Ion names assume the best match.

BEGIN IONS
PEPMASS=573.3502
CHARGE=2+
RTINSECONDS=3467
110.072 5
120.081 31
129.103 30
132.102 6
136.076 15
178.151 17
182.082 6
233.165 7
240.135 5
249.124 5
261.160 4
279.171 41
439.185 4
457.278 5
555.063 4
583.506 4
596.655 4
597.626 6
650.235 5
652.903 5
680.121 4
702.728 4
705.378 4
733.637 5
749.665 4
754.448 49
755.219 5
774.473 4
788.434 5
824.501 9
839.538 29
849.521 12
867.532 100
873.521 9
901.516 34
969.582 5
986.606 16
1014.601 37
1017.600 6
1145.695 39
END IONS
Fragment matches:
* 120.081 = immonium F
* 132.102 = y1
* 240.135 = b2-18
* 261.160 = y2-18
* 279.171 = y2
* 457.278 = b4
* 754.448 = b7
* 839.538 = a8
* 849.521 = b8-18
* 867.532 = b8
* 986.606 = a9
* 1014.601 = b9
* 1017.600 = y9
* 1145.695 = p
Candidates:
* KEKAPSIIFI, probability 99%
Elemental formula: C55H92N12O14 | Monoisotopic mass: 1144.6856 Da | Explained intensity: 64% | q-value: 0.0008 | Species: Homo sapiens | Precursor neutral mass: 1144.686 Da | Order not fixed by the main ion series: E2-A4, P5-I7

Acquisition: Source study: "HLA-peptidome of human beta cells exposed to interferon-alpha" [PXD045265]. Taxon: Homo sapiens. Proteolytic digestion was not part of the sample preparation. The experiment used Q Exactive HF as its mass spectrometer.